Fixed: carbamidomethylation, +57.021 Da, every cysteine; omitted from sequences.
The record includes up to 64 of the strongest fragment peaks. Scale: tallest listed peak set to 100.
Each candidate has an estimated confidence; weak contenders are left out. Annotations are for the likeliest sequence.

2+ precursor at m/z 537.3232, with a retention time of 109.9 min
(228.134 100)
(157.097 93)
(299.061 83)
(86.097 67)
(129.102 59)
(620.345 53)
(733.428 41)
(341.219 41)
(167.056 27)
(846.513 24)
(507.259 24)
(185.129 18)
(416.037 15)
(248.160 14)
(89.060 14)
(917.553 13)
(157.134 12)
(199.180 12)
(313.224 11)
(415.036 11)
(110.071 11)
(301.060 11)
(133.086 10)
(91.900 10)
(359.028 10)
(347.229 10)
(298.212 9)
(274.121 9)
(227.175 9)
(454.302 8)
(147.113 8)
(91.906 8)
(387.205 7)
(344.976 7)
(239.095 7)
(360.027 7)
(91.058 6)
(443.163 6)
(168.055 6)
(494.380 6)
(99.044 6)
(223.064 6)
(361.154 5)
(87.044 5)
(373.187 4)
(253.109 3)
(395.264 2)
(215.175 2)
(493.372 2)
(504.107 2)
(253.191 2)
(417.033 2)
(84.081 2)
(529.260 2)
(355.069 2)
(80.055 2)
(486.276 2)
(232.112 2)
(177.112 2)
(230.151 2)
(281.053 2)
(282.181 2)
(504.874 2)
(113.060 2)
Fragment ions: y1 at 147.113 | y2 at 248.160 | y3 at 347.229 | y4 at 507.259 | y5 at 620.345 | y6 at 733.428 | y7 at 846.513 | y8 at 917.553 | b1 at 157.097 | b2 at 228.134 | b3 at 341.219 | b4 at 454.302 | y2-H2O at 230.151 | a1 at 129.102 | a3 at 313.224 | int(AL-CO) at 157.134 | int(AL) at 185.129 | int(LI-CO) at 199.180 | int(LI) at 227.175 | int(LC) at 274.121 | int(ALI) at 298.212 | int(CVT) at 361.154 | int(ILC) at 387.205 | int(ILCV) at 486.276 | K-NH3 immonium at 84.081 | L/I immonium at 86.097
Sequence: [Carbamyl]-LALILCVTK
How sure: 99%
Molecular formula: C48H88N12O13S; Error: +0.4 ppm; Bond coverage: 8 of 8; Protein match: Caspase-14 (CASP14, P31944); Precursor neutral mass: 1072.632 Da

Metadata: Sample organism: Homo sapiens. The enzyme used for digestion was trypsin. Fragmentation was done with HCD.